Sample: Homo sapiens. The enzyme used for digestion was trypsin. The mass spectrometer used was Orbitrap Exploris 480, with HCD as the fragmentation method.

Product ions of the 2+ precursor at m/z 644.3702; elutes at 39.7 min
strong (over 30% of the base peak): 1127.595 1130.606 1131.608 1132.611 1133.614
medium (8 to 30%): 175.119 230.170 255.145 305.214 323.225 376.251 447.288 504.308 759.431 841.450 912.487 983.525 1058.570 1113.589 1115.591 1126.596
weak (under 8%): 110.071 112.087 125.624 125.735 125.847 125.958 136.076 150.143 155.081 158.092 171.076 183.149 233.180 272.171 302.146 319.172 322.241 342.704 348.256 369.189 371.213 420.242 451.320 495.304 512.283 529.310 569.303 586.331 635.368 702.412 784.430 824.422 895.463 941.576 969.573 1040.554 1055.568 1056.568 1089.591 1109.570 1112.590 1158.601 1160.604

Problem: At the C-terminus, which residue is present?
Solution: Arginine, written R.

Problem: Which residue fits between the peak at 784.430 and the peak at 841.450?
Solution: They sit 57.020 apart, and that matches glycine (G) (residue mass 57.021).

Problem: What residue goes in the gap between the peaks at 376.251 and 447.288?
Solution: The distance between the peaks is 71.037, which fits the residue mass of alanine (A), 71.037.

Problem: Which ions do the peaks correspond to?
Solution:
m/z 175.119: y1
m/z 319.172: y3
m/z 529.310: y5
m/z 586.331: y6
m/z 784.430: y8
m/z 841.450: y9
m/z 912.487: y10
m/z 376.251: b1
m/z 447.288: b2
m/z 504.308: b3
m/z 702.412: b5
m/z 759.431: b6
m/z 969.573: b8
m/z 158.092: y1-NH3
m/z 302.146: y3-NH3
m/z 512.283: y5-NH3
m/z 569.303: y6-NH3
m/z 824.422: y9-NH3
m/z 895.463: y10-NH3
m/z 348.256: a1
m/z 941.576: a8
m/z 635.368: precursor-H2O(2+)
m/z 112.087: imm(R-NH3)
m/z 305.214: cleaved tag

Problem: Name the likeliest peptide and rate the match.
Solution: {"[+304.2071]-AAGPTGPIGSR": "99%"}